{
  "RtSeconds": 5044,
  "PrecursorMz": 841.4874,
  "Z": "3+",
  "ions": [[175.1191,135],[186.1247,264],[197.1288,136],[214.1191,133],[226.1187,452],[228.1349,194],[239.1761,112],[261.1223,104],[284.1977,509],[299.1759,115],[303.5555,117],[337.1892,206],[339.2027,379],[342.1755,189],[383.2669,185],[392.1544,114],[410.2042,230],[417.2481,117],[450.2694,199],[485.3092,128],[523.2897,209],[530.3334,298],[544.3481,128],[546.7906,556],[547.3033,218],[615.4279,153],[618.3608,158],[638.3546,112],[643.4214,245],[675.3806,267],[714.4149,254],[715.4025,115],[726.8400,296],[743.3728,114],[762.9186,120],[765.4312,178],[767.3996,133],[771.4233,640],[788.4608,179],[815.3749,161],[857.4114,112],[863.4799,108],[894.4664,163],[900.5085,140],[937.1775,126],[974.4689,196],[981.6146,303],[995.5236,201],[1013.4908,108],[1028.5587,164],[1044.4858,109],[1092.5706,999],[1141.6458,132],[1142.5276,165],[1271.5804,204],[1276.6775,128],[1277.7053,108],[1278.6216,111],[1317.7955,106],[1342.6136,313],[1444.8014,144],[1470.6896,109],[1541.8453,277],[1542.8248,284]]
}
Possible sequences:
  GLLVFLPQLPPAALPTEFAWTIK (prob. 99%)
Calculated monoisotopic mass: 2521.4349 Da
Mass error: +2.2 ppm
Explained intensity: 46%
Bond coverage: 13 of 22
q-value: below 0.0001
Protein: Tissue alpha-L-fucosidase (FUCA1, Q2KIM0)
Measured neutral mass: 2521.440 Da
Residues whose order the peaks leave open: G1-L3, P7-L9, P11-A12, A19-K23
Peak assignments: 1092.5706 is y9, 771.4233 is y14++, 546.7906 is y9++, 284.1977 is b3, 339.2027 is internal-LPQ, 981.6146 is b9, 530.3334 is b5, 1541.8453 is y14, 643.4214 is b6, 337.1892 is internal-PPAA, 995.5236 is y8, 450.2694 is internal-PPAAL, 383.2669 is b4, 765.4312 is y6, 894.4664 is y7, 618.3608 is y5, 615.4279 is a6, 1444.8014 is y13, 1276.6775 is y11, 762.9186 is y14-NH3++, 1317.7955 is b13
Further peaks fit a co-eluting peptide: NVQAEEM(+15.99)VEFSSGLK (2+, m/z 842.39): 214.1191 is b2, 342.1755 is b3, 638.3546 is y6, 767.3996 is y7, 1271.5804 is y11, 1342.6136 is y12, 1470.6896 is y13

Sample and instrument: Species sampled: Bos taurus. Experimental condition: strain: German Holstein; material: kidney cortex and medulla; medium: total mixed ration, 15% crude protein. Digestion enzyme: trypsin. MS instrument: Q Exactive HF.